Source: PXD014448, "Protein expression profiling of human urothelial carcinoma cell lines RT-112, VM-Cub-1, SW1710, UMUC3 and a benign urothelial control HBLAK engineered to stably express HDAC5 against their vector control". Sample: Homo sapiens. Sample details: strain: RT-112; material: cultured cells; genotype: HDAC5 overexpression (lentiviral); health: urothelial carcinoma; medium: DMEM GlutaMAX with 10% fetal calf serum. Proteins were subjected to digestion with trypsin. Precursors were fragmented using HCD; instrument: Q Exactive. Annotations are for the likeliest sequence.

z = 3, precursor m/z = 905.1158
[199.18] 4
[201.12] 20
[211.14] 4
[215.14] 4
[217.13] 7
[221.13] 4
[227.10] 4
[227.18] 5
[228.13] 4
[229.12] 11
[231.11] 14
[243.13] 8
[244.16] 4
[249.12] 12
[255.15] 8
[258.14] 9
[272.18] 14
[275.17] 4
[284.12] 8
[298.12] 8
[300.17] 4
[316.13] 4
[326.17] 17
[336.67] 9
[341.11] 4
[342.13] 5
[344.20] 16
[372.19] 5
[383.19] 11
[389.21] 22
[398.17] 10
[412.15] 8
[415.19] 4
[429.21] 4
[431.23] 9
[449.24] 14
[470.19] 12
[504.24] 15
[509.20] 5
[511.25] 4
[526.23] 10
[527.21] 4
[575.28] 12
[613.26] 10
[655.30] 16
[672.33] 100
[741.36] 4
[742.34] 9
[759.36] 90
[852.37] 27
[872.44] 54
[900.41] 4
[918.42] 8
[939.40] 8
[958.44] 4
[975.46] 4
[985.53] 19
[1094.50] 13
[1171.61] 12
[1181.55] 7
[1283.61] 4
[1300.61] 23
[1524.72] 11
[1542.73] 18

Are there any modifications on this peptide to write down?
Nope.

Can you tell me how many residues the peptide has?
The peptide has 24 residues.

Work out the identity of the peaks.
y6 672.33; y7 759.36; y8 872.44; b12 1300.61; y3 389.21; LS internal 201.12; y9 985.53; b14 1542.73; PLD internal 326.17; y6-17 655.30; b3-18 344.20; y4 504.24; b4 449.24; b2-18 231.11; WL-28 internal 272.18; b2 249.12; y10 1171.61; y5 575.28; PEDQ internal 470.19; LD internal 229.12; b14-18 1524.72; GPLD internal 383.19; PADNQ internal 526.23; DQGP internal 398.17; y7-17 742.34; y2-17 258.14; y6^2 336.67; b4-18 431.23; EW-18 internal 298.12; b8 918.42; PAD internal 284.12; IE internal 243.13; y3-17 372.19; PED internal 342.13; LI internal 227.18; EW internal 316.13; TL internal 215.14; WL internal 300.17; PE internal 227.10; PEDQG internal 527.21; IEW internal 429.21; b8-18 900.41; y2 275.17; PL internal 211.14; LI-28 internal 199.18; b9 975.46; y7-18 741.36; a2 221.13

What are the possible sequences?
- FTLSPEDQGPLDIEWLISPADNQK, probability 0.99

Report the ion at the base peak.
At m/z 672.33 the ion is y6, which denotes the last 6 residues (PADNQK), charge 1+.

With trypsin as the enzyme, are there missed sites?
None present.

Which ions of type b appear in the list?
b2, b4, b8, b9, b12 and b14.

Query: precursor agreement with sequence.
Taking 905.1167 as the calculated m/z, the error equals -1.0 ppm.